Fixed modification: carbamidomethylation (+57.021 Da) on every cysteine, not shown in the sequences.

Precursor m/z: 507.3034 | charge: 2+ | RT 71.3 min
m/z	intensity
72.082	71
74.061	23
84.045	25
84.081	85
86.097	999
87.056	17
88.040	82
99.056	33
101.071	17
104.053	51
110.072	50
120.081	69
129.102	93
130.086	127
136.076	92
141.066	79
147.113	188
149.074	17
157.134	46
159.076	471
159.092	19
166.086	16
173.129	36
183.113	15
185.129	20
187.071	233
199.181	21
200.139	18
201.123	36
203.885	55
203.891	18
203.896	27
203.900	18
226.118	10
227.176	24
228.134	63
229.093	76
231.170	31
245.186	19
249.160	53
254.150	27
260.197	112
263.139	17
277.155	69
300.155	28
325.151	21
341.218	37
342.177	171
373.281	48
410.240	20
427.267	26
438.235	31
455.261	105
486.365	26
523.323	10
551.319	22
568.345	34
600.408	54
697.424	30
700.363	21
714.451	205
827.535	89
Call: DALNNLLIK
Estimated confidence: 99%
Molecular formula: C45H80N12O14
Precursor mass error: +0.5 ppm
Share of listed intensity explained: 75%
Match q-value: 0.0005
Measured neutral mass: 1012.592 Da
Residues whose order the peaks leave open: D1-A2
Ion assignments: 84.081 = imm K-17, 86.097 = imm L/I, 87.056 = imm N, 88.040 = a1, 129.102 = y1-18, 130.086 = y1-17, 147.113 = y1, 157.134 = internal AL-28, 159.076 = a2, 185.129 = internal AL, 187.071 = b2, 199.181 = internal LL-28, 200.139 = internal LN-28, 227.176 = internal LL, 228.134 = internal LN, 229.093 = internal NN, 260.197 = y2, 300.155 = b3, 341.218 = internal NLL, 342.177 = internal LNN, 373.281 = y3, 455.261 = internal LNNL, 486.365 = y4, 600.408 = y5, 697.424 = y6-17, 714.451 = y6, 827.535 = y7

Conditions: Proteins were cut into peptides with trypsin. The experiment used Q Exactive as its mass spectrometer.